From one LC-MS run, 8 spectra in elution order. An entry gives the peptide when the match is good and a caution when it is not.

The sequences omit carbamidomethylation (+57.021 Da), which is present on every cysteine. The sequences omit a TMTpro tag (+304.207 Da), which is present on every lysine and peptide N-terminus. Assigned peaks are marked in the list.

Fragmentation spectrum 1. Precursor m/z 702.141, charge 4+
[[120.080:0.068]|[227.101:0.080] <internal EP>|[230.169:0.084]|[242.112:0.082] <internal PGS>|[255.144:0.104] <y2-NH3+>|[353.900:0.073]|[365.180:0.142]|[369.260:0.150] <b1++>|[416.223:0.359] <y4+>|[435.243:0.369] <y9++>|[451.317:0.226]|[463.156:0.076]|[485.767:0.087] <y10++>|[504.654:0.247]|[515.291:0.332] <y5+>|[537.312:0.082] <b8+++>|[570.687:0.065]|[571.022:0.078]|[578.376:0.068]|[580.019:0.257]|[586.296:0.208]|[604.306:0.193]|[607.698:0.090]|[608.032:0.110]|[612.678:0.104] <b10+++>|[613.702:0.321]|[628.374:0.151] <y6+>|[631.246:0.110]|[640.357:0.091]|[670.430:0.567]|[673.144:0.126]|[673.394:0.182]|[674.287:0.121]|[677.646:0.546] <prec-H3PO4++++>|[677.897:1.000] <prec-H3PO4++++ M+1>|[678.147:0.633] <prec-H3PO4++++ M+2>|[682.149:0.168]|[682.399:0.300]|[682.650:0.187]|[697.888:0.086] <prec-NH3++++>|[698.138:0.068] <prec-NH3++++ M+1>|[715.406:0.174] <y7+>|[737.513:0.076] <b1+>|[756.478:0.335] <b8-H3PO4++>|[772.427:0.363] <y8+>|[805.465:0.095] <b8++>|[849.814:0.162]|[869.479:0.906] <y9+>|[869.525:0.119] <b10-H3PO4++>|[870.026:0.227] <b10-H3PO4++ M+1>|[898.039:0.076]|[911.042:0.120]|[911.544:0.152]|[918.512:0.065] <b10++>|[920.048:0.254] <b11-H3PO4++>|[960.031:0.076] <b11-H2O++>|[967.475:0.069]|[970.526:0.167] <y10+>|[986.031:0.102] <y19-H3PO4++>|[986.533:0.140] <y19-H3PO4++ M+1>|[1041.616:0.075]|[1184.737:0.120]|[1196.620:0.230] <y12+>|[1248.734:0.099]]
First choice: KPS[Phospho]RLPLEPETPGSLVGSPR
Confidence: 0.85
Next best: something else (prob. 0.15)
Modifications: phosphorylation on S3 | Calculated monoisotopic mass: 2804.5447 Da | Intensity explained: 60%

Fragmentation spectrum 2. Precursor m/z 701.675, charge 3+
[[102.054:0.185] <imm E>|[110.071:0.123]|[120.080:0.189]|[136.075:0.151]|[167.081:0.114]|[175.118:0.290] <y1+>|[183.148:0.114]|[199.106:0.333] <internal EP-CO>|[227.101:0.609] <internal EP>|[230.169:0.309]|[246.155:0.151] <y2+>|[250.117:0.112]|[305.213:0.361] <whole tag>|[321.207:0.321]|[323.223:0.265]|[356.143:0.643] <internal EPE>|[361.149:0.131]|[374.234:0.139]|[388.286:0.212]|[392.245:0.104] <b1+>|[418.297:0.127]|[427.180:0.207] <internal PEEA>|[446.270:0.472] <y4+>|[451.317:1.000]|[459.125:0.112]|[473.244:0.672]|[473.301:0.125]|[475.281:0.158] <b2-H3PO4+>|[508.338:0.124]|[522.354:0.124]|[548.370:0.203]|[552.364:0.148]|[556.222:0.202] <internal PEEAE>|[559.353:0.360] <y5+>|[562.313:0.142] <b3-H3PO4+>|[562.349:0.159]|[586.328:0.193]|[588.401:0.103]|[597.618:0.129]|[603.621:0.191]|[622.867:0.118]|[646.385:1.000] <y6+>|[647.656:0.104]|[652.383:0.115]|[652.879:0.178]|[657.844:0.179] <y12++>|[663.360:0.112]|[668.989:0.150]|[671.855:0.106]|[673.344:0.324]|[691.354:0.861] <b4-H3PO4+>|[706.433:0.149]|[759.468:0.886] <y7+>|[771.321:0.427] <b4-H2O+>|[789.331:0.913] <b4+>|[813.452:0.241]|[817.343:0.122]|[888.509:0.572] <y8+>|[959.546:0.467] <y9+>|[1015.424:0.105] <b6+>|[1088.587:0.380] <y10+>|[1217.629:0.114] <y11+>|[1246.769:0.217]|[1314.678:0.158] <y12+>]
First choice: ST[Phospho]SEPEEAELSLSLAR
Confidence: 0.80
Next best: S[Phospho]TSEPEEAELSLSLAR (prob. 0.15); STS[Phospho]EPEEAELSLSLAR (prob. 0.05)
These differ only in where the modification sits.

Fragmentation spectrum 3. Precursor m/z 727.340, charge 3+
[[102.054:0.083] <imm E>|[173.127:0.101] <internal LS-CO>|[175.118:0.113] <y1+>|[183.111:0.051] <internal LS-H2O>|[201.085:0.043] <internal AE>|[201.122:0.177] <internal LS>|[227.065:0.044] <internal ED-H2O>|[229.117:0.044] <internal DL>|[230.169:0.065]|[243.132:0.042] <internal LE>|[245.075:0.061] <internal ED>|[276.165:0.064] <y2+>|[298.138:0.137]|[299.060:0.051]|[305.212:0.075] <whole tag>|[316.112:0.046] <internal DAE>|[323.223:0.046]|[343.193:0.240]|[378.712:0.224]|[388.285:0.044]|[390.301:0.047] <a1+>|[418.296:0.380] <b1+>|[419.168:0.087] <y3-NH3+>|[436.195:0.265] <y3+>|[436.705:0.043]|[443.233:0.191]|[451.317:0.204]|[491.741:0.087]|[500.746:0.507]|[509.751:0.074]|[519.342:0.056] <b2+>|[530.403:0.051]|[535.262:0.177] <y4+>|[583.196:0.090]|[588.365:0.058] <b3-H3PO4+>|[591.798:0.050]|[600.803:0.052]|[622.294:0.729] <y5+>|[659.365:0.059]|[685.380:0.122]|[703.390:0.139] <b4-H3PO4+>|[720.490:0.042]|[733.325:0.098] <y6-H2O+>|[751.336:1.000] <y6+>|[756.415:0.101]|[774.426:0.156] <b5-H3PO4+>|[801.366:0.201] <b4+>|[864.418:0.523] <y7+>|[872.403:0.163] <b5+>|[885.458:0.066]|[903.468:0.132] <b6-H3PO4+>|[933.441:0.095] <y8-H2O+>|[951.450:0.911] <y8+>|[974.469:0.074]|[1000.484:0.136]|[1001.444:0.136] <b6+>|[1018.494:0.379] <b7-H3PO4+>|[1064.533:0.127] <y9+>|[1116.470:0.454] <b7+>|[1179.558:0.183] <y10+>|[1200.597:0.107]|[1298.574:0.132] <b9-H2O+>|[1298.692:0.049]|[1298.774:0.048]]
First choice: LTS[Phospho]DAEDLSLESVCTR
Confidence: 0.98
Modifications: phosphorylation on S3 | Calculated monoisotopic mass: 2179.0040 Da | Intensity explained: 72%

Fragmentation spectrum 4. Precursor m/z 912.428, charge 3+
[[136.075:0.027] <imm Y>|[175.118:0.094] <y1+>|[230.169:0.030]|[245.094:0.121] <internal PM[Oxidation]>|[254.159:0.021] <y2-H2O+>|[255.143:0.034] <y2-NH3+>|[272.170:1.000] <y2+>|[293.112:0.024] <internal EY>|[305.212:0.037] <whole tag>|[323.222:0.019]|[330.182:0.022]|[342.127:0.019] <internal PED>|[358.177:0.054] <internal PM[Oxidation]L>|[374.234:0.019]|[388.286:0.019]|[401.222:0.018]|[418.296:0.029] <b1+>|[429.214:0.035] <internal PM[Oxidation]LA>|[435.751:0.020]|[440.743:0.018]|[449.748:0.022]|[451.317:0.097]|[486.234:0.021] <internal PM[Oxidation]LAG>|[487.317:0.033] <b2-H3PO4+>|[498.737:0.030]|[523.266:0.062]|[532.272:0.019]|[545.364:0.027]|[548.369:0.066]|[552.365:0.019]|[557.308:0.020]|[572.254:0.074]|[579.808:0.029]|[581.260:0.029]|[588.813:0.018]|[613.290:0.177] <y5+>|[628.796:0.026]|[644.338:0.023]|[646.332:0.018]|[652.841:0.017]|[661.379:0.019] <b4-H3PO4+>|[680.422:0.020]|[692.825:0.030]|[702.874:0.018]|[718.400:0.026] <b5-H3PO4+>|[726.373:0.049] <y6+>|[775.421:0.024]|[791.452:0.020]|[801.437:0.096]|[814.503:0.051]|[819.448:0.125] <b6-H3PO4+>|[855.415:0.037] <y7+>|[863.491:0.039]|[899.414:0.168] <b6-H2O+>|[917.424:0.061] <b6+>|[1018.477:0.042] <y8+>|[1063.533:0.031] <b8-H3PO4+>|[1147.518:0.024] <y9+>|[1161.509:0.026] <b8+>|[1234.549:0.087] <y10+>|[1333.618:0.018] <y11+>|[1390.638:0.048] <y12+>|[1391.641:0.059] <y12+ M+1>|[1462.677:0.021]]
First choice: LS[Phospho]SSGTPM[Oxidation]LAGVSEYELPEDPR
Confidence: 0.50
Next best: LSSS[Phospho]GTPM[Oxidation]LAGVSEYELPEDPR (prob. 0.25); LSS[Phospho]SGTPM[Oxidation]LAGVSEYELPEDPR (prob. 0.20)
These differ only in where the modification sits.

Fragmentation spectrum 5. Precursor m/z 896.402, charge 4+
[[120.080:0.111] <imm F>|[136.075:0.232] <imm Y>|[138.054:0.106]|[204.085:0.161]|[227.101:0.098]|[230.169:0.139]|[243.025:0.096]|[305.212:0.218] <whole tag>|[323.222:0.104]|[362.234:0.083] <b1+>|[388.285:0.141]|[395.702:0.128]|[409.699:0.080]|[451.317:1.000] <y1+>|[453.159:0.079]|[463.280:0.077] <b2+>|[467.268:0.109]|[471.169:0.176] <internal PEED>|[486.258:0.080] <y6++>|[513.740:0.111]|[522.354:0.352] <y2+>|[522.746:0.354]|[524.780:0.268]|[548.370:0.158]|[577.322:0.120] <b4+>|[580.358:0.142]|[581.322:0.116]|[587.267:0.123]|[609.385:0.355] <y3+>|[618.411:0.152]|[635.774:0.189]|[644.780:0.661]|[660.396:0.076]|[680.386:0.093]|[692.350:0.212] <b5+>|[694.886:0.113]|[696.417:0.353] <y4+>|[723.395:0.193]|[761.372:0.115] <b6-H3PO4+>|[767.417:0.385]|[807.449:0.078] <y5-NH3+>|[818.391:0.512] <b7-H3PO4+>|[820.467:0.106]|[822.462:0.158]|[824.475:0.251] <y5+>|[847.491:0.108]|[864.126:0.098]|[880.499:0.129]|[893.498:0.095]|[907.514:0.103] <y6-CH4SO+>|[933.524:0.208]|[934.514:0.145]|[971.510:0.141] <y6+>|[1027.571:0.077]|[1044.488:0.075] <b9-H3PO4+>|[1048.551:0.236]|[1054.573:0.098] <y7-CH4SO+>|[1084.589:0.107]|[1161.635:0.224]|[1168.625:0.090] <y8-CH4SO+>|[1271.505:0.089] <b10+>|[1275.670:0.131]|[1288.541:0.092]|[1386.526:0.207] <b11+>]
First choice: GTGGDS[Phospho]GPEEDYLSLGAEACNFM[Oxidation]QSSAK
Confidence: 0.98
Modifications: phosphorylation on S6 and oxidation on M23 | Calculated monoisotopic mass: 3581.5825 Da | Intensity explained: 45%

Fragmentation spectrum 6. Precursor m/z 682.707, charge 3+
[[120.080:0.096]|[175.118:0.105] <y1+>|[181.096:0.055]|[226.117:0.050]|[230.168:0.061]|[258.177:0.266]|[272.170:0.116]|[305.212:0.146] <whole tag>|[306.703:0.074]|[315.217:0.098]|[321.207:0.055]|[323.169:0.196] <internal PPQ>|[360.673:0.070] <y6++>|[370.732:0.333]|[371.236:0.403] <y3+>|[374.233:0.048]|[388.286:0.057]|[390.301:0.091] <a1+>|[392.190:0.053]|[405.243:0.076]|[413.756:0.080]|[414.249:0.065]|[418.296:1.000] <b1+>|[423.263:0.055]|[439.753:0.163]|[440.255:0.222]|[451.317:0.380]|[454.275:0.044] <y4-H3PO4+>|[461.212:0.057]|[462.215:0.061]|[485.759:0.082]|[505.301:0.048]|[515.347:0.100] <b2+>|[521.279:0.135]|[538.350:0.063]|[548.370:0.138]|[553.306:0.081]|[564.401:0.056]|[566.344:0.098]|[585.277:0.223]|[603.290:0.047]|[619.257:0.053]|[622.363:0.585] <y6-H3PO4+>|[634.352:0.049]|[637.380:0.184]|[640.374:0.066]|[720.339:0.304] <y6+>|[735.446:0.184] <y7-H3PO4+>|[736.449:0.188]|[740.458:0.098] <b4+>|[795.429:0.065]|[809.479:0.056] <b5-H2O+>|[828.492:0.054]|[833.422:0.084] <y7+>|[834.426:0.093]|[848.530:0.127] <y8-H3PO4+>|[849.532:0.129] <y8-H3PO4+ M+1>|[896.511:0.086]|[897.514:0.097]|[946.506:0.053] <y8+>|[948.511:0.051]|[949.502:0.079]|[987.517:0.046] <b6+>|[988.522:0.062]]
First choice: LPPQSCLLLPAT[Phospho]PVR
Confidence: 0.99
Modifications: phosphorylation on T12 | Calculated monoisotopic mass: 2045.1069 Da | Intensity explained: 45%

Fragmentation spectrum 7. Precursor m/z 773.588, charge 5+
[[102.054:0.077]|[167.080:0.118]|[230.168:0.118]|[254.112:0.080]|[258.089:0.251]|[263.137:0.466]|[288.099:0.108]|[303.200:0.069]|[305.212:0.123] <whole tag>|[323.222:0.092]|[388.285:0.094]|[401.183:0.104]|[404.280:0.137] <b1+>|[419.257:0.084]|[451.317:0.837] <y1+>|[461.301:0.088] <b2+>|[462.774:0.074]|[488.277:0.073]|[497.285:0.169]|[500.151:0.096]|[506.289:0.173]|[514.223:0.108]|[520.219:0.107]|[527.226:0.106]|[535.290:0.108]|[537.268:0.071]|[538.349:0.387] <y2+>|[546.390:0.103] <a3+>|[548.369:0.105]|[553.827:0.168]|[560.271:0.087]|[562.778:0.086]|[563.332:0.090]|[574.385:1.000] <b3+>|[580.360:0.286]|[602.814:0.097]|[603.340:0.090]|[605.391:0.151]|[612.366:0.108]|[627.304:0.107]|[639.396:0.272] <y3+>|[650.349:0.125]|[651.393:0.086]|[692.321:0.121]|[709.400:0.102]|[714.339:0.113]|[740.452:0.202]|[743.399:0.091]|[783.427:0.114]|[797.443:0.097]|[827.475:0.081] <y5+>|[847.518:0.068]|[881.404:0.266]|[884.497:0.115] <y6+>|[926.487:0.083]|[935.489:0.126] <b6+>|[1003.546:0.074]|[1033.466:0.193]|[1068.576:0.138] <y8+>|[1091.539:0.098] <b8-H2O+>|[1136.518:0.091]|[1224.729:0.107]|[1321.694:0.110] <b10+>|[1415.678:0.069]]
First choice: VGLPS[Phospho]PSSLVPGSSSQLSGNGNSGTSGPSGSTTSK
Confidence: 0.85
Next best: something else (prob. 0.15)
Modifications: phosphorylation on S5 | Calculated monoisotopic mass: 3862.9083 Da | Intensity explained: 37%

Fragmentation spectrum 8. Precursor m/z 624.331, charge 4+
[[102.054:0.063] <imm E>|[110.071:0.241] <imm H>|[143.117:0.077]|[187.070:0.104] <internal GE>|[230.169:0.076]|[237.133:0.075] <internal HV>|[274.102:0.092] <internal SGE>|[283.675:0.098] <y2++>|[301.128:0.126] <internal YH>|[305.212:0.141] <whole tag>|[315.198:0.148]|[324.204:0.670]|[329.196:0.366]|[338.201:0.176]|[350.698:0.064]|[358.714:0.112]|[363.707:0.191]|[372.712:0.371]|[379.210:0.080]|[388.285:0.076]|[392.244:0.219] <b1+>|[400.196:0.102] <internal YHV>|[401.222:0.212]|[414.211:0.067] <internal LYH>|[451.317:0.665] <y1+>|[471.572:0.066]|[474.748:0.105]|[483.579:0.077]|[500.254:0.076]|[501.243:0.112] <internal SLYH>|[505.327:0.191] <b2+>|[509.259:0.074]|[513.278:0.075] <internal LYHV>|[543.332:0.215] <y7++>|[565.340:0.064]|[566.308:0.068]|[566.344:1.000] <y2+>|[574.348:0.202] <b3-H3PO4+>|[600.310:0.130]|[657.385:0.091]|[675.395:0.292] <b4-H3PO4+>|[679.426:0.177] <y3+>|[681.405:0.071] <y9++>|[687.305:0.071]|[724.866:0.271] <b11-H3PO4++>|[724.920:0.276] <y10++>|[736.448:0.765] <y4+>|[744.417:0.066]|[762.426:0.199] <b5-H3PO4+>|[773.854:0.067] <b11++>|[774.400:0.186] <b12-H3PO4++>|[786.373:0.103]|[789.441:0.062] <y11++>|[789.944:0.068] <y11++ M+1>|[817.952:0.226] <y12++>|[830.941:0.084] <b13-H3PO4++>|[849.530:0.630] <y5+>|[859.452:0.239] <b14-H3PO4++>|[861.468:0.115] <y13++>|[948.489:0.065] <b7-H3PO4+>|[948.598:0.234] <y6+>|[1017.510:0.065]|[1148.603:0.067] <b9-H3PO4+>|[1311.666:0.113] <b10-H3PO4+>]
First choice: SLS[Phospho]TSGESLYHVLGLDK
Confidence: 0.90
Next best: SLST[Phospho]SGESLYHVLGLDK (prob. 0.10)
These differ only in where the modification sits.
Modifications: phosphorylation on S3 | Calculated monoisotopic mass: 2493.3013 Da | Intensity explained: 69%

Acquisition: TMT-labelled peptides enriched for phosphopeptides (pS/pT/pY), fractionated, analysed by LC-MS with a 180 min gradient. Sample conditions: fraction: 6. Proteolysis was carried out with trypsin. These are HCD spectra.